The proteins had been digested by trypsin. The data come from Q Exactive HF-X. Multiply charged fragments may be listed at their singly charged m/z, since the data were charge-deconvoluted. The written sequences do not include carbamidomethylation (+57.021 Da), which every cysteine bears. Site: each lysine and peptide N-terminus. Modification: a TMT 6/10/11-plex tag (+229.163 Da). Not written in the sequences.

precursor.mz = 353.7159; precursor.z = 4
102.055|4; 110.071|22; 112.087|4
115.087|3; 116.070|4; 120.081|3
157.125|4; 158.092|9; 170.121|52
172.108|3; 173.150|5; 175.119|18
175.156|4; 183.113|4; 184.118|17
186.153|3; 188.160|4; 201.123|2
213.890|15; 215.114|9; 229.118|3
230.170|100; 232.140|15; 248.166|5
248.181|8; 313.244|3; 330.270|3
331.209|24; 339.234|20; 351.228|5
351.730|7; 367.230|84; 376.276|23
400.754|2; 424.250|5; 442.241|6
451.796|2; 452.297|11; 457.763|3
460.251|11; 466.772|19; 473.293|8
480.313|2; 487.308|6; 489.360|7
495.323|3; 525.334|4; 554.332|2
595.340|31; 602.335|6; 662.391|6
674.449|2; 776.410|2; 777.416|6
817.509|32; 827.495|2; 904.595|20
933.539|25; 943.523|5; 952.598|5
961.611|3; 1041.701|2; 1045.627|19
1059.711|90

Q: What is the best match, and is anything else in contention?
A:
  HLDKEVGR (0.99)

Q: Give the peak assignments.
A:
* 102.055 = imm(E)
* 110.071 = imm(H)
* 112.087 = imm(R-NH3)
* 158.092 = y1-NH3
* 175.119 = y1
* 184.118 = b1++
* 201.123 = int. LD-CO
* 215.114 = y2-NH3
* 229.118 = int. LD
* 230.170 = whole tag
* 232.140 = y2
* 331.209 = y3
* 339.234 = a1
* 367.230 = b1
* 442.241 = y4-H2O
* 457.763 = y6-H2O++
* 460.251 = y4
* 466.772 = y6++
* 473.293 = int. DK
* 480.313 = b2
* 487.308 = int. KE
* 595.340 = b3
* 602.335 = int. DKE
* 817.509 = y5
* 952.598 = b4
* 1045.627 = y7

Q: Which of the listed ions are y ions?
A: y1, y2, y3, y4, y5, y6 and y7.